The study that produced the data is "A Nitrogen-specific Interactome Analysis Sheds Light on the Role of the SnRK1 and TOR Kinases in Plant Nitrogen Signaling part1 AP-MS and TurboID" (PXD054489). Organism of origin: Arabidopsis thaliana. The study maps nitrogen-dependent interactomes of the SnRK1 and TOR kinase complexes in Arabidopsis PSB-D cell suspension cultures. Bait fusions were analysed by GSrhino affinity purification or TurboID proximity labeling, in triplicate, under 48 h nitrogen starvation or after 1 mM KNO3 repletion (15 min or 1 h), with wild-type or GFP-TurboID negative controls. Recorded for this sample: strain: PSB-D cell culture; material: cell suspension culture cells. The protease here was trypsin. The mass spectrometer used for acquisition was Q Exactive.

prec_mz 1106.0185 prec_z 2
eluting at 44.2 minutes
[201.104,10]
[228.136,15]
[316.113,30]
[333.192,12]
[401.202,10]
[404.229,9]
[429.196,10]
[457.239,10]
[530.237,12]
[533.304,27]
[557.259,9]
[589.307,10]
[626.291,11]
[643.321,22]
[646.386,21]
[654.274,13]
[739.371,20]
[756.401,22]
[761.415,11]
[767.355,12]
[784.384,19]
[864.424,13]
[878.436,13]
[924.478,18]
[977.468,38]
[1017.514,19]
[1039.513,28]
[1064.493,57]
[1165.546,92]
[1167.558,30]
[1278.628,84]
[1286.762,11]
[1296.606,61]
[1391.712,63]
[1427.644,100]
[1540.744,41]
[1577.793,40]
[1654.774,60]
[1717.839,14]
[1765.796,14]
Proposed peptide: AEDLQNLMEQDYDIGSTIR
Match probability: 0.99
Precursor error: +2.9 ppm; Explained intensity: 48%; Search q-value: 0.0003; Neutral mass: 2210.022 Da; Residues whose order the peaks leave open: A1-D3, G15-R19
Fragment matches:
[201.104,10] "?"
[228.136,15] "internal NL"
[316.113,30] "b3"
[333.192,12] "?"
[401.202,10] "a4"
[404.229,9] "?"
[429.196,10] "b4"
[457.239,10] "?"
[530.237,12] "?"
[533.304,27] "y5"
[557.259,9] "b5"
[589.307,10] "?"
[626.291,11] "?"
[643.321,22] "?"
[646.386,21] "y6"
[654.274,13] "b6-NH3"
[739.371,20] "?"
[756.401,22] "?"
[761.415,11] "y7"
[767.355,12] "b7-NH3"
[784.384,19] "b7"
[864.424,13] "?"
[878.436,13] "?"
[924.478,18] "y8"
[977.468,38] "?"
[1017.514,19] "?"
[1039.513,28] "y9"
[1064.493,57] "?"
[1165.546,92] "?"
[1167.558,30] "y10"
[1278.628,84] "?"
[1286.762,11] "?"
[1296.606,61] "y11"
[1391.712,63] "?"
[1427.644,100] "y12"
[1540.744,41] "y13"
[1577.793,40] "?"
[1654.774,60] "y14"
[1717.839,14] "?"
[1765.796,14] "y15-NH3"